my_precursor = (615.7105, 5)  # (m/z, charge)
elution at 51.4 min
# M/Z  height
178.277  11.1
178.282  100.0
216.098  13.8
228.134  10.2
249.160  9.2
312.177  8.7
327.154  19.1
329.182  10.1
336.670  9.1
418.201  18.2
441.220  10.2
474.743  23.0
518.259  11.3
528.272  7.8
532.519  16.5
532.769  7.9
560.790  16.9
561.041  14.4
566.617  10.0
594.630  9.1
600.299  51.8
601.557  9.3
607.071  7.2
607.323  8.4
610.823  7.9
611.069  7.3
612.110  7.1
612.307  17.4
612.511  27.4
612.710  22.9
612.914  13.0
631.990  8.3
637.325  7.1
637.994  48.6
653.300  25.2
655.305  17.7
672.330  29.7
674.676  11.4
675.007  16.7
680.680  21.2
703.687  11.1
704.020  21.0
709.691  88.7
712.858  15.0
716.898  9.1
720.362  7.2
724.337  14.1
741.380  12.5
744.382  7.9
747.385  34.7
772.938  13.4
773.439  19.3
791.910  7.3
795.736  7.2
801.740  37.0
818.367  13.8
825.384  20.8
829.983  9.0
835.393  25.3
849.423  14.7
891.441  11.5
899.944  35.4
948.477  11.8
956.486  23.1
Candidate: INSTNAAYLSQLTDGVHLHTLTAPDEHR
Conf.: 0.99
Other candidates: n/a
Formula: C132H208N40O45
Mass error: -1.8 ppm
Explained intensity: 60%
Precursor neutral mass: 3073.516 Da
Residues the ladder does not order: I1-N2, S3-A7, G15-L21, P24-D25, H27-R28
Ions assigned:
312.177: y2
441.220: y3
653.300: y5
327.154: y5²⁺
724.337: y6
825.384: y7
791.910: y14²⁺
528.272: y14³⁺
849.423: y15²⁺
566.617: y15³⁺
899.944: y16²⁺
600.299: y16³⁺
956.486: y17²⁺
637.994: y17³⁺
680.680: y18³⁺
709.691: y19³⁺
747.385: y20³⁺
801.740: y21³⁺
228.134: b2
672.330: b7
835.393: b8
948.477: b9
655.305: b7-NH3
818.367: b8-NH3
612.110: parent-H2O⁵⁺
612.307: parent-NH3⁵⁺
216.098: int. TN
329.182: int. LSQ
612.511: parent-NH3⁵⁺ isotope
612.710: parent-NH3⁵⁺ 2nd isotope
612.914: parent-NH3⁵⁺ 3rd isotope

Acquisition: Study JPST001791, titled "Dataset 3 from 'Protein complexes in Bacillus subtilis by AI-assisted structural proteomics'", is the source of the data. Sample source (organism): Bacillus subtilis subsp. subtilis str. 168. In-cell crosslinking mass spectrometry with the cleavable crosslinker DSSO was used to map protein-protein interactions in Bacillus subtilis. For this dataset the soluble proteome of crosslinked cells was separated by protein size exclusion chromatography into pools, each digested, with crosslinked peptides enriched and fractionated by cation exchange and peptide size exclusion chromatography before LC-MS; results were used to validate AlphaFold-Multimer models. Cells crosslinked in suspension with DSSO, lysed; soluble proteome fractionated by protein SEC into pools; tryptic digestion; crosslinked peptides enriched by SCX and separated by peptide SEC; Orbitrap Fusion Lumos or Q Exactive HF LC-MS/MS. Experimental condition: strain: 168; material: cells, soluble proteome; treatment: in-cell crosslinking with DSSO; extract: crosslinked peptides enriched by cation exchange and size exclusion chromatography. The peptides come from proteins digested with trypsin. Acquisition was done on Orbitrap Fusion Lumos.